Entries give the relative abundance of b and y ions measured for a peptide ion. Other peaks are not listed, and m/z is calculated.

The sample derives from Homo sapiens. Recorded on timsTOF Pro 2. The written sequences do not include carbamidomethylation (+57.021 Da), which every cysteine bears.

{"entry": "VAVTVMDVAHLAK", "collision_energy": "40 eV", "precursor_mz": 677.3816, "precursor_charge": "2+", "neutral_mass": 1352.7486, "mz_values": [371.23, 468.29, 539.33, 638.40, 753.43, 884.47, 886.47, 983.53, 1084.58, 1183.65, 1254.69], "intensity_values": [100, 37, 63, 41, 75, 36, 35, 82, 36, 15, 6], "ann": ["b4", "y4", "y5", "y6", "y7", "y8", "b9", "y9", "y10", "y11", "y12"]}

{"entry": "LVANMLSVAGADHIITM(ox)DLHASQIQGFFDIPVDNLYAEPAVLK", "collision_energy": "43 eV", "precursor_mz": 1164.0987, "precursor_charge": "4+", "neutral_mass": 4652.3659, "mz_values": [359.27, 398.24, 527.36, 529.28, 642.36, 656.40, 714.89, 727.43, 729.40, 828.46, 890.50, 899.50, 902.48, 934.97, 956.52, 1003.58, 1117.63, 1232.64, 1232.65, 1259.64, 1323.67, 1331.72, 1352.18, 1425.72, 1428.77, 1613.31], "intensity_values": [78, 85, 45, 71, 47, 51, 100, 45, 23, 19, 88, 36, 55, 93, 26, 47, 61, 55, 30, 93, 68, 36, 7, 28, 26, 44], "ann": ["y3", "b4", "y5", "b5", "b6", "y6", "y13^2", "y7", "b7", "b8", "y8", "b9", "y16^2", "b18^2", "b10", "y9", "y10", "y22^2", "y11", "b24^2", "b25^2", "y12", "b26^2", "b27^2", "y13", "b30^2"]}

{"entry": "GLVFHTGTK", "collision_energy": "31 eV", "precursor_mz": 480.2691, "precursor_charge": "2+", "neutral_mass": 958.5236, "mz_values": [248.16, 305.18, 406.23, 543.29, 554.31, 655.36, 690.36, 789.43], "intensity_values": [30, 45, 47, 55, 37, 29, 100, 52], "ann": ["y2", "y3", "y4", "y5", "b5", "b6", "y6", "y7"]}

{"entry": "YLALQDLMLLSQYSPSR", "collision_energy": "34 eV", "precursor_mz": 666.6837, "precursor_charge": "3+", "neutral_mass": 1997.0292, "mz_values": [348.19, 359.20, 412.70, 446.24, 461.28, 589.33, 609.30, 704.36, 705.36, 737.36, 817.45, 824.39, 937.47, 948.49, 1050.56, 1061.57, 1174.65, 1181.60, 1552.81], "intensity_values": [19, 20, 53, 39, 19, 22, 31, 15, 23, 29, 30, 100, 44, 24, 24, 29, 33, 18, 3], "ann": ["b3", "y3", "y7^2", "y4", "b4", "b5", "y5", "b6", "y12^2", "y6", "b7", "y7", "y8", "b8", "y9", "b9", "b10", "y10", "b13"]}

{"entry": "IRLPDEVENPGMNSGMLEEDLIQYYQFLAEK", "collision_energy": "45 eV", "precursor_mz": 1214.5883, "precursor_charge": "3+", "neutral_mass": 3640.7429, "mz_values": [240.67, 347.19, 607.34, 735.40, 870.91, 898.47, 1045.51, 1056.49, 1066.55, 1089.03, 1114.00, 1170.55, 1189.59, 1227.09, 1288.61, 1454.18], "intensity_values": [6, 66, 59, 57, 39, 38, 7, 64, 52, 50, 29, 33, 51, 58, 100, 40], "ann": ["b4^2", "y3", "y5", "y6", "b16^2", "y7", "y17^2", "b19^2", "b9", "y18^2", "b20^2", "b21^2", "y9", "b22^2", "y22^2", "b25^2"]}